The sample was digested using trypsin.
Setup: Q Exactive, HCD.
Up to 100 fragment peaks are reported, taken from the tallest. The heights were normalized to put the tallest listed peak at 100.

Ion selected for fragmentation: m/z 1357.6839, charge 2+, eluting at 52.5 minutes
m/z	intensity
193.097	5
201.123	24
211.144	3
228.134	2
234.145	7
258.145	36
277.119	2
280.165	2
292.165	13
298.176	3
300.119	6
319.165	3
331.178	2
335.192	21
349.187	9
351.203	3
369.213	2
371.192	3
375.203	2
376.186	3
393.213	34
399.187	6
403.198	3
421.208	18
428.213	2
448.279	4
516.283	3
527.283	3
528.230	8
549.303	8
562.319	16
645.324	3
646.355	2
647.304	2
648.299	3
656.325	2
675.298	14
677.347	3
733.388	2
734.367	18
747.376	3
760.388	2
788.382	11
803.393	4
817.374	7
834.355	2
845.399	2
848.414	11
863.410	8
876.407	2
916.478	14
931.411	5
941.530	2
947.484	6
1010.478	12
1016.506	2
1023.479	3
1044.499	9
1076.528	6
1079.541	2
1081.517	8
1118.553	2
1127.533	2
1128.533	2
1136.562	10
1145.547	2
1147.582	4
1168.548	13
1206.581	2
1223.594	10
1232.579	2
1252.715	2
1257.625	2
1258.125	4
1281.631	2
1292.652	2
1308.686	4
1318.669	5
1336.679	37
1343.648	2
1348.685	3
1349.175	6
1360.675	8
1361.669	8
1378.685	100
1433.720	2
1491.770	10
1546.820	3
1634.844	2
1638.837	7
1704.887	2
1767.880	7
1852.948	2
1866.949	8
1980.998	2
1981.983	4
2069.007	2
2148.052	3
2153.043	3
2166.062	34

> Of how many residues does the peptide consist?
Residues: 25.

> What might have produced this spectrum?
TVGYKPSDVEFIPLSAFEGDNITSK
ID confidence: 99%
Not ruled out: none found

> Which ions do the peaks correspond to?
1378.685 [y13+]; 1336.679 [b12+]; 258.145 [b3+]; 393.213 [a4+]; 2166.062 [y20+]; 201.123 [b2+]; 335.192 [y3+]; 421.208 [b4+]; 734.367 [y7+]; 562.319 [y5+]; 675.298 [int(PSDVEF)]; 292.165 [int(YK)]; 1168.548 [y11+]; 1010.478 [y9+]; 848.414 [b8+]; 1491.770 [y14+]; 1223.594 [b11+]; 349.187 [int(GYK)]; 528.230 [int(PSDVE)]; 863.410 [y8+]; 1081.517 [y10+]; 1866.949 [y17+]; 1361.669 [y13-NH3+]; 1360.675 [y13-H2O+]; 549.303 [b5+]; 1638.837 [y15+]; 1767.880 [y16+]; 234.145 [y2+]; 300.119 [int(PSD)]; 399.187 [int(PSDV)]; 1349.175 [precursor-NH3++]; 947.484 [b9+]; 1076.528 [b10+]; 1318.669 [b12-H2O+]; 1981.983 [y18+]; 1147.582 [y21++]; 1258.125 [y23++ isotope]; 1308.686 [a12+]; 448.279 [y4+]; 376.186 [int(VEF)]; 645.324 [int(PLSAFE)]; 298.176 [int(PLS)]; 2148.052 [y20-H2O+]; 1546.820 [b14+]; 677.347 [y6+]; 403.198 [b4-H2O+]; 2153.043 [b20+]; 1348.685 [precursor-H2O++]; 516.283 [int(PLSAF)]; 211.144 [int(IP)]; 369.213 [int(PLSA)]; 646.355 [b6+]; 428.213 [int(KPSD)]; 1433.720 [b13+]; 1281.631 [y12+]; 2069.007 [y19+]; 277.119 [int(EF)]; 1980.998 [b18+]; 1257.625 [y23++]; 1704.887 [b16+]; 280.165 [int(PLS-H2O)]; 733.388 [b7+]; 845.399 [y8-H2O+]; 228.134 [int(NI)]

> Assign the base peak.
The ion observed at m/z 1378.685 is y13+. It represents the last 13 residues (PLSAFEGDNITSK), charge 1+.

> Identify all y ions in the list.
y2, y3, y4, y5, y6, y7, y8, y9, y10, y11, y12, y13, y14, y15, y16, y17, y18, y19, y20, y21 and y23.